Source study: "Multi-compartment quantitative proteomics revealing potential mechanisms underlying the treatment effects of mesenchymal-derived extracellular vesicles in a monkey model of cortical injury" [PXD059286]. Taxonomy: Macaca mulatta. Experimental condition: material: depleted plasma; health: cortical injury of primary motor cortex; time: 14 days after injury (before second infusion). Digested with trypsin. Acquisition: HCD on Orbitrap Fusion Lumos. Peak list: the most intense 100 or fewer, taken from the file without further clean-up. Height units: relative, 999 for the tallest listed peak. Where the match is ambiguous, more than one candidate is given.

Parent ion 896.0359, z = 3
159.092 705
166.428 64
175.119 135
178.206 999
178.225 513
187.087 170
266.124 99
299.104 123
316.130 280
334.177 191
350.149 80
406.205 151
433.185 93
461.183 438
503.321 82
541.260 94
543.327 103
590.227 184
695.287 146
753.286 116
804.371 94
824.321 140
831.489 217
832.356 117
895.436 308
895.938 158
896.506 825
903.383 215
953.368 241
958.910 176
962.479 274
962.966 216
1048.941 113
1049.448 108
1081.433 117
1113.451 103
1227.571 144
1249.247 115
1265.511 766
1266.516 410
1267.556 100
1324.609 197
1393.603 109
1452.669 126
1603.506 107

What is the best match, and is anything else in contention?
[Gln->pyro-Glu]-QYWEYQFQHQPSQEEC[Carbamidomethyl]EGSSR
Est. probability: 99%

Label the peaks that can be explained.
159.092 Imm-W; 175.119 y(1); 266.124 int QH; 316.130 int WE; 350.149 int YW; 406.205 y(4); 433.185 a(3); 461.183 b(3); 590.227 b(4); 695.287 y(6); 753.286 b(5); 824.321 y(7); 903.383 y(15)++; 953.368 y(8); 1048.941 y(17)++; 1049.448 y(17)++ M+1; 1081.433 y(9); 1113.451 y(18)++; 1265.511 y(11); 1266.516 y(11) M+1

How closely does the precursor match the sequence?
Taking 896.0348 as the calculated m/z, the error equals +1.2 ppm.

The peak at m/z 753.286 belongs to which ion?
You are looking at b(5) at m/z 753.286, which corresponds to the first 5 residues (QYWEY), charge 1+.

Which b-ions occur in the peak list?
b3, b4 and b5.

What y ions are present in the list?
y1, y4, y6, y7, y8, y9, y11, y15, y17 and y18.